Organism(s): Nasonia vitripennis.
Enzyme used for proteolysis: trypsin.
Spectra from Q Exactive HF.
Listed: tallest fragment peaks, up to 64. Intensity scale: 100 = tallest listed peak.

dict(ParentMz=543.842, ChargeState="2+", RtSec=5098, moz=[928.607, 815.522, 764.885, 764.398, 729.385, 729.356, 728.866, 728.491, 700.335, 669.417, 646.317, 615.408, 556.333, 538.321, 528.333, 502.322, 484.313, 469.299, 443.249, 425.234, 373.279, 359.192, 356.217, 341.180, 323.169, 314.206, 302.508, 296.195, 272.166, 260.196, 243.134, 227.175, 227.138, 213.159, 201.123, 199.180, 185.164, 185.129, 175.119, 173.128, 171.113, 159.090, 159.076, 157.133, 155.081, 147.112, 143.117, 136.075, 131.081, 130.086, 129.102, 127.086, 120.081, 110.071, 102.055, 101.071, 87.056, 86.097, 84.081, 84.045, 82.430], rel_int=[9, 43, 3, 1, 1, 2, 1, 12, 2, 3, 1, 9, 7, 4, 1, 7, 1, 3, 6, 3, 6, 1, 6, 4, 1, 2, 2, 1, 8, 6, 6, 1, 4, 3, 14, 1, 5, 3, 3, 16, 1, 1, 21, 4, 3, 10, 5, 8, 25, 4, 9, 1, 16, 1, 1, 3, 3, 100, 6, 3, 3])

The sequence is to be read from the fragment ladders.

Precursor record: m/z 543.842 | charge 2+ | neutral mass 1085.669 Da.

y fragments, read from the C-terminus, starting with one water and one proton (19.018):
y1 147.112: +128.094 = K
y2 260.196: +113.084 = L/I
y3 373.279: +113.083 = L/I
y4 502.322: +129.043 = E
y5 615.408: +113.086 = L/I
y6 728.491: +113.083 = L/I
y7 815.522: +87.031 = S
y8 928.607: +113.085 = L/I
From: last y ion; to: whole peptide (MH+); difference: 158.07 = a gap that may be A + S, or G + T (this step gives no order)

Reading the b ions from the N-terminus, with a proton (1.007) as the start:
b2 159.076: +158.069 = a gap that may be A + S, or G + T (this step gives no order)
b4 359.192: +200.116 = a gap that may be L/I + S, or T + V (this step gives no order)

These singly charged ions give only part of the sequence: {158.069}LSLLELLK. L is written for L/I.

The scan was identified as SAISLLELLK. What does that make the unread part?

- SA: calculated 158.069, observed 158.069
The peptide's calculated mass is 1085.670 Da.

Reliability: 0.99
Ions assigned: imm E-H2O at 84.045, imm K-NH3 at 84.081, imm L/I at 86.097, imm E at 102.055, y1-H2O at 129.102, y1-NH3 at 130.086, a2 at 131.081, y1 at 147.112, internal AI-CO at 157.133, b2 at 159.076, internal IS-CO at 173.128, internal AI at 185.129, internal LL-CO at 199.180, internal IS at 201.123, internal LL at 227.175, internal LE at 243.134, y2 at 260.196, internal ISL-H2O at 296.195, internal ISL at 314.206, b4-H2O at 341.180, internal LLE at 356.217, b4 at 359.192, y3 at 373.279, internal SLLE at 443.249, internal LLEL at 469.299, y4-H2O at 484.313, y4 at 502.322, y5 at 615.408, y6 at 728.491, y7 at 815.522, y8 at 928.607